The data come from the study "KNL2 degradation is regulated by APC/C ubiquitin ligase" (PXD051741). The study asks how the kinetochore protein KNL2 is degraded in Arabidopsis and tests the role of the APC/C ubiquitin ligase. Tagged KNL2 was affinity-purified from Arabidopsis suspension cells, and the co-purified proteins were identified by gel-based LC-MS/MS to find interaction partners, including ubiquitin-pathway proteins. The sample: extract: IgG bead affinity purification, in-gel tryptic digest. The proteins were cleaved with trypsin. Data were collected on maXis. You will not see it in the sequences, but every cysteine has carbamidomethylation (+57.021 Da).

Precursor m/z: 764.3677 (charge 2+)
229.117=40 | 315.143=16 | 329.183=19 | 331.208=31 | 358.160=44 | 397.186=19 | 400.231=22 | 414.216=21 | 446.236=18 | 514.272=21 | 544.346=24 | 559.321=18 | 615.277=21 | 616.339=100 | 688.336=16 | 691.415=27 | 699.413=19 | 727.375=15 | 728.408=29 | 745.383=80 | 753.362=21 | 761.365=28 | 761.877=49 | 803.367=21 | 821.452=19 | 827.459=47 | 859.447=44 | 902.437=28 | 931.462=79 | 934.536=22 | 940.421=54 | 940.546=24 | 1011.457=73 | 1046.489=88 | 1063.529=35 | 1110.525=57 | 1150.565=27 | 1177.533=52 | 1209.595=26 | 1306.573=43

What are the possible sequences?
{"VDYSGFMTINPQR": "confident"}

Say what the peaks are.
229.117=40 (?) | 315.143=16 (?) | 329.183=19 (?) | 331.208=31 (?) | 358.160=44 (?) | 397.186=19 (?) | 400.231=22 (y3) | 414.216=21 (?) | 446.236=18 (?) | 514.272=21 (y4) | 544.346=24 (?) | 559.321=18 (?) | 615.277=21 (?) | 616.339=100 (?) | 688.336=16 (?) | 691.415=27 (?) | 699.413=19 (?) | 727.375=15 (?) | 728.408=29 (y6) | 745.383=80 (?) | 753.362=21 (?) | 761.365=28 (?) | 761.877=49 (?) | 803.367=21 (?) | 821.452=19 (?) | 827.459=47 (?) | 859.447=44 (y7) | 902.437=28 (?) | 931.462=79 (?) | 934.536=22 (?) | 940.421=54 (?) | 940.546=24 (?) | 1011.457=73 (?) | 1046.489=88 (?) | 1063.529=35 (y9) | 1110.525=57 (?) | 1150.565=27 (y10) | 1177.533=52 (?) | 1209.595=26 (?) | 1306.573=43 (?)

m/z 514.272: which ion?
The identity of the m/z 514.272 peak is y4: the last 4 residues (NPQR), charge 1+.

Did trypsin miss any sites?
Missed cleavages: none.